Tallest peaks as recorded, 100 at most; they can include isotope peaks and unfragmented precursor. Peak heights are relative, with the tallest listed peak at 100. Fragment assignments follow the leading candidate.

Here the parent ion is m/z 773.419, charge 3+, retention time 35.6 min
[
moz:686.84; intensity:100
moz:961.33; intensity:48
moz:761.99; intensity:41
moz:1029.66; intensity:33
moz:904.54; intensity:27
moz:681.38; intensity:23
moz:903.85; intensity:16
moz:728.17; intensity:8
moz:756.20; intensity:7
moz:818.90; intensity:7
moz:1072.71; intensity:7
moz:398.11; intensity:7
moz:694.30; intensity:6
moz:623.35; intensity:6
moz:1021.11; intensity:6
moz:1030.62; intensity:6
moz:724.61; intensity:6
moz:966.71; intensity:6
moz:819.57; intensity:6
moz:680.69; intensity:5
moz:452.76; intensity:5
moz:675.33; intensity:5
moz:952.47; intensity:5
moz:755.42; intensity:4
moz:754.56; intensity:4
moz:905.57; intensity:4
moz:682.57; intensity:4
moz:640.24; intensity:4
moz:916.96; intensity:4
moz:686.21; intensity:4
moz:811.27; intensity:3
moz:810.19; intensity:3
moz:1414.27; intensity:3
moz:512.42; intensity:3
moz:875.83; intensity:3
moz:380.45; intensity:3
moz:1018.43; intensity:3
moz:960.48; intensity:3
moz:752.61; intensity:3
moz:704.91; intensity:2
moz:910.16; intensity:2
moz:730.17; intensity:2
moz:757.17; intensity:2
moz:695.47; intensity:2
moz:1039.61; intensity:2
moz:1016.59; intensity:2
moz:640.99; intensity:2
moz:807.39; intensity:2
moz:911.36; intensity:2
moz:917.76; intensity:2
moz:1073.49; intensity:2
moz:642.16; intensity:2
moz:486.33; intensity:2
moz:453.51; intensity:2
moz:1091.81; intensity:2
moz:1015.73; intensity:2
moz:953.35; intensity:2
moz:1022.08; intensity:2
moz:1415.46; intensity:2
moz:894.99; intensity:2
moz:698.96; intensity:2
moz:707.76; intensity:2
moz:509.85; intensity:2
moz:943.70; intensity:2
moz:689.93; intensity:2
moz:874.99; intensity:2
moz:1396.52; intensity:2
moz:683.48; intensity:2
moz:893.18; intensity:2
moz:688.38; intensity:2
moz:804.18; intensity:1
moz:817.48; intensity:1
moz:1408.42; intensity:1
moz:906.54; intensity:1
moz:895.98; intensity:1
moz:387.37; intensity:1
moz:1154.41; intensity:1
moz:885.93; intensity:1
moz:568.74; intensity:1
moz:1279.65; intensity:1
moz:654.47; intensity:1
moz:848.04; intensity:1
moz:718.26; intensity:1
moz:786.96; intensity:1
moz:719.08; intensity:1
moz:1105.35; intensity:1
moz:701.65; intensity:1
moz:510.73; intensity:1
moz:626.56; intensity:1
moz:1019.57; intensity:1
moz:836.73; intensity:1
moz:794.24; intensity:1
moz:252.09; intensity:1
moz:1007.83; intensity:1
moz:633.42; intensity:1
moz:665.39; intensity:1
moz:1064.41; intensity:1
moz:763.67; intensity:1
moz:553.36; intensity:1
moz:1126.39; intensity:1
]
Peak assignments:
623.35  y5
694.30  y6
807.39  y7
904.54  y8
452.76  y8^2
1018.43  y9
640.24  y12^2
704.91  y13^2
754.56  y14^2
818.90  y15^2
903.85  y17^2
961.33  y18^2
1029.66  y19^2
686.84  y19^3
398.11  b3
811.27  b7
1039.61  b9
756.20  b14^2
916.96  b17^2
966.71  b18^2
1072.71  b20^2
695.47  y6 M+1
905.57  y8 M+1
1019.57  y9 M+1
Hits:
#1 FIHNGIEVESSSNPLAHVVLR, probability 0.99
PTMs: none; Molecular formula: C103H164N30O31; Monoisotopic mass: 2317.2179 Da; Bond coverage: 15 of 20; Protein match: Phospho-2-dehydro-3-deoxyheptonate aldolase (C8U37_11281, A0A2T5IJ43); Organism: Trichococcus patagoniensis; Residues whose order the peaks leave open: F1-I2, G5-I6, V19-L20

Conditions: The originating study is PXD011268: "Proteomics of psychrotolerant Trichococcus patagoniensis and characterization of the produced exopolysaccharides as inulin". The sample analysed here came from Trichococcus patagoniensis. Sample details: strain: DSM 18806T; material: cells; treatment: growth at 30 °C; extract: French press lysate, in-gel tryptic digest; fraction: gel slice c. Digestion: trypsin. MS instrument: LTQ Orbitrap | fragmentation: CID. The fragment scans are low resolution (about ±0.5 m/z).